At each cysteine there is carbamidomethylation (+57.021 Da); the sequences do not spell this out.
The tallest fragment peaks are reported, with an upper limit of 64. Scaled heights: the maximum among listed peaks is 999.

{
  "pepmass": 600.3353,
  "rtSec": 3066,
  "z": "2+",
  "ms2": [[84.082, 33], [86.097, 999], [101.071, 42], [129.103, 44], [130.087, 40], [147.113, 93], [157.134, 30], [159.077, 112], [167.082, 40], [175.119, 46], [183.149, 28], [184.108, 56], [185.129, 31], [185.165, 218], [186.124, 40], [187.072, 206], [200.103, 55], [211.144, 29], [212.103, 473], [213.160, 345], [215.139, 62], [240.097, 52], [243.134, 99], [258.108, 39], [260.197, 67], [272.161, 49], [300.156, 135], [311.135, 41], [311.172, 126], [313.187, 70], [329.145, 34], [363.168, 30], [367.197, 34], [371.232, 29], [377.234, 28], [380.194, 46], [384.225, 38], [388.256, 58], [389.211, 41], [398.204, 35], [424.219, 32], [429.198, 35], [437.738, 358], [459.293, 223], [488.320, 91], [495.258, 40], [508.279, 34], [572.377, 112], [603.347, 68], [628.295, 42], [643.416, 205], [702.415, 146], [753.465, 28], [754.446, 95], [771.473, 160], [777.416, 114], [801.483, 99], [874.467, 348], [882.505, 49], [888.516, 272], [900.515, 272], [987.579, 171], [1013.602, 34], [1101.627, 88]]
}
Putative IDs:
* DAIEQAIAQIK, very high
PTMs: none | Formula: C52H90N14O18 | Calculated monoisotopic mass: 1198.6558 Da | Mass error: +0.2 ppm | Explained intensity: 51% | Bonds covered: 9 of 10 | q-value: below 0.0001 | Order not shown by the fragments: D1-A2
Ions assigned:
86.097,imm. L/I
900.515,y8
459.293,y4
187.072,b2
643.416,y6
771.473,y7
300.156,b3
159.077,a2
572.377,y5
243.134,int IE
754.446,y7-NH3
147.113,y1
313.187,int QAI
260.197,y2
215.139,int IE-CO
388.256,y3
200.103,int QA
240.097,int EQ-H2O
272.161,a3
882.505,y8-H2O
129.103,y1-H2O
101.071,imm. Q
628.295,b6
311.135,int EQA-H2O
130.087,y1-NH3
258.108,int EQ
384.225,int QAIA
429.198,b4
329.145,int EQA
1013.602,y9
84.082,imm. K-NH3
185.129,int AI
157.134,int AI-CO
371.232,y3-NH3

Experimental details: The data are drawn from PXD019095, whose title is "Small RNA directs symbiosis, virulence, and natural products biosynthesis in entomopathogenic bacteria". Source organism: Photorhabdus laumondii. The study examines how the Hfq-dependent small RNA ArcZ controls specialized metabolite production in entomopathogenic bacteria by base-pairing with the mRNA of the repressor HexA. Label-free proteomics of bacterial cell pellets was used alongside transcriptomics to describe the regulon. Peptides were produced with trypsin as the protease. Source instrument: Q Exactive.